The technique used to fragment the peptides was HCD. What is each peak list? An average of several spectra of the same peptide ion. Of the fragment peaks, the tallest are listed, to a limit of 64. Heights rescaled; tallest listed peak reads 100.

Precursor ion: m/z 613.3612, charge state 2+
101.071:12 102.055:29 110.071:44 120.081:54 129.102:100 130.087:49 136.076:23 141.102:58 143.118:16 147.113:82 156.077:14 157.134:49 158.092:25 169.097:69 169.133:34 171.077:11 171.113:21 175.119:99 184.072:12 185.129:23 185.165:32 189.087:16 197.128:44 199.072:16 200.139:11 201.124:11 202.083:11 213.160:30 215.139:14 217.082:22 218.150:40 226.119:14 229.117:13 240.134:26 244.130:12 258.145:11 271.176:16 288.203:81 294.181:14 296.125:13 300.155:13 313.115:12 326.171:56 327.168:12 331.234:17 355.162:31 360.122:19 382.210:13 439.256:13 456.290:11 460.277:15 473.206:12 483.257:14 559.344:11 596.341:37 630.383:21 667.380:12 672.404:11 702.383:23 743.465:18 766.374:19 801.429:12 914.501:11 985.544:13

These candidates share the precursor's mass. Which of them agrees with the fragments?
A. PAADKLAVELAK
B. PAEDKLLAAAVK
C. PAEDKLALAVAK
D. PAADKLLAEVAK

A, PAADKLAVELAK.

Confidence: confident
Annotation: 102.055 (E immonium); 129.102 (y1-H2O); 130.087 (y1-NH3); 141.102 (a2); 147.113 (y1); 169.097 (b2); 200.139 (y2-H2O); 201.124 (y2-NH3); 218.150 (y2); 240.134 (b3); 300.155 (int AVE); 327.168 (a4); 331.234 (y3); 355.162 (b4); 460.277 (y4); 483.257 (b5); 559.344 (y5); 596.341 (b6); 630.383 (y6); 667.380 (b7); 743.465 (y7)